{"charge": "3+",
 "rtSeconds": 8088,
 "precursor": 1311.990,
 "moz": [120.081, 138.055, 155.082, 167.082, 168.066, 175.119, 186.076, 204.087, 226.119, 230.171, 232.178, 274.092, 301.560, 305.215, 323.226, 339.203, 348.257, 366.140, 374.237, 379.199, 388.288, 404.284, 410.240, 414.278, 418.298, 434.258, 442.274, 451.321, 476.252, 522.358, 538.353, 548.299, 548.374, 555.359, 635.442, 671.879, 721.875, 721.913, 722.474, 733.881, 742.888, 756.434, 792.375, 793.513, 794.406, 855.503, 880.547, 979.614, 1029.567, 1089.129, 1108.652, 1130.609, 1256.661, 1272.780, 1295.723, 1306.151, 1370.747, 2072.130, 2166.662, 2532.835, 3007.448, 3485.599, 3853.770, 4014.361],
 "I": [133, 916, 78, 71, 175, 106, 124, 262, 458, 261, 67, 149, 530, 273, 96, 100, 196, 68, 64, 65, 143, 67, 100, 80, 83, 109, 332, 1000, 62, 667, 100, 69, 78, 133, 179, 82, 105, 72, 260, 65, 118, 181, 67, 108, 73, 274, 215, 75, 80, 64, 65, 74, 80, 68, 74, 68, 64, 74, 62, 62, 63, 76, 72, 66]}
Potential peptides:
1. (tmtpro)-HLSNVSSTGS(ph)IDMVDSPQLATLADEVSASLAK(tmtpro) as its M+2 isotope (low, 40%)
2. (tmtpro)-HLSNVSSTGS(ph)IDMVDSPQ(deam)LATLADEVSASLAK(tmtpro) as its M+1 isotope (low, 40%)
3. (tmtpro)-HLSNVSSTGSIDMVDS(ph)PQLATLADEVSASLAK(tmtpro) as its M+2 isotope (very low, 10%)
Measured neutral mass: 3932.948 Da (M+2 peak)
Assigned peaks, taking the likeliest candidate: 305.215 = whole tag, 339.203 = int. PQL, 410.240 = int. PQLA, 414.278 = a1, 442.274 = b1, 451.321 = y1, 522.358 = y2, 555.359 = b2, 635.442 = y3, 722.474 = y4, 742.888 = b12-H3PO4²⁺, 756.434 = b4, 793.513 = y5, 855.503 = b5, 880.547 = y6, 979.614 = y7, 1029.567 = b7, 1108.652 = y8, 1130.609 = b8, 1256.661 = b10-H3PO4

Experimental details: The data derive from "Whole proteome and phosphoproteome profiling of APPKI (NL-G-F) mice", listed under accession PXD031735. The sample analysed here came from Mus musculus. Experimental condition: material: brain. The digest was prepared with trypsin. Which instrument and fragmentation? Q Exactive HF and HCD.